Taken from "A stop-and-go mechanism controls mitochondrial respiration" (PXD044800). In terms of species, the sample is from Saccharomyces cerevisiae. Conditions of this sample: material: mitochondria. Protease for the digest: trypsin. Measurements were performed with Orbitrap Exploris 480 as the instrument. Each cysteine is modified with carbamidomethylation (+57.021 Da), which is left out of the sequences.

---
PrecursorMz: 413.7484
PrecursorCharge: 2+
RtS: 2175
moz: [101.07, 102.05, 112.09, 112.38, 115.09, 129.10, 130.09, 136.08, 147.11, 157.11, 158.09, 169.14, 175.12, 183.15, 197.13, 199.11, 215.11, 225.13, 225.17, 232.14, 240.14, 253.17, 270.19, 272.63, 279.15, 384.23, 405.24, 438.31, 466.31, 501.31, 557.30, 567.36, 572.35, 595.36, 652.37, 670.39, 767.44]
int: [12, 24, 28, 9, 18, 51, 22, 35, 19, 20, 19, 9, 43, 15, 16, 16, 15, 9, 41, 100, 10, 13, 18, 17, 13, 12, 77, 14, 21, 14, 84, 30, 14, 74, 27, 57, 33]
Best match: RLPVEGR
Confidence in the match: 0.99
Mods: none
Elemental formula: C35H63N13O10
Theoretical neutral mass: 825.4821 Da
Mass error: +0.2 ppm
Share of listed intensity explained: 67%
Bond coverage: 5 of 6
Source protein: Protein PET122, mitochondrial (PET122, P10355)
Organism: Saccharomyces cerevisiae
Observed mass: 825.482 Da
Order taken from the database: P3-V4
Marked peaks: 175.12 [y1] | 232.14 [y2] | 557.30 [y5] | 279.15 [y5++] | 670.39 [y6] | 270.19 [b2] | 466.31 [b4] | 595.36 [b5] | 652.37 [b6] | 157.11 [y1-H2O] | 158.09 [y1-NH3] | 215.11 [y2-NH3] | 253.17 [b2-NH3] | 438.31 [a4] | 567.36 [a5] | 405.24 [precursor-NH3++] | 169.14 [internal PV-CO] | 197.13 [internal PV] | 102.05 [imm. E] | 112.09 [imm. R-NH3]